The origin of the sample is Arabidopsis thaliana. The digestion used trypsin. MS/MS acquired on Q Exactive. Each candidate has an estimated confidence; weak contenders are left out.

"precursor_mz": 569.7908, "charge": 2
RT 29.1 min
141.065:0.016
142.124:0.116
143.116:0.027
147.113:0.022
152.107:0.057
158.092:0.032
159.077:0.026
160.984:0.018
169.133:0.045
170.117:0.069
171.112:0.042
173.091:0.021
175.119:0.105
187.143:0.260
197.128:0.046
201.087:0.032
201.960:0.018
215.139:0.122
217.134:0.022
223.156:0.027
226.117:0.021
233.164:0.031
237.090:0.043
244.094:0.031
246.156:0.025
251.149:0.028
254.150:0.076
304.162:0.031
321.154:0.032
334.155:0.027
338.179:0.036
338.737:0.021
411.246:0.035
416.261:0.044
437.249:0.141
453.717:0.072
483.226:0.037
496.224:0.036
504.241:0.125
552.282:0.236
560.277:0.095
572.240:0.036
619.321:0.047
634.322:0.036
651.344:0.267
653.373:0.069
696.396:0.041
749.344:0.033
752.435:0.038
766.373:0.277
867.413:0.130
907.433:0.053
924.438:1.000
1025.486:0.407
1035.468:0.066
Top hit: LTGTDVDVYR, probability 0.99
Modified residues: none
Cleavages seen: 8 of 9
Residues whose order the peaks leave open: V6-D7
Identified fragments:
141.065 → internal TG-H2O
158.092 → y1-NH3
159.077 → internal TG
175.119 → y1
187.143 → a2
197.128 → b2-H2O
215.139 → b2
254.150 → b3-H2O
321.154 → y2-NH3
338.179 → y2
437.249 → y3
453.717 → y8-H2O++
504.241 → y9-H2O++
634.322 → y5-NH3
651.344 → y5
749.344 → y6-NH3
766.373 → y6
867.413 → y7
924.438 → y8
1025.486 → y9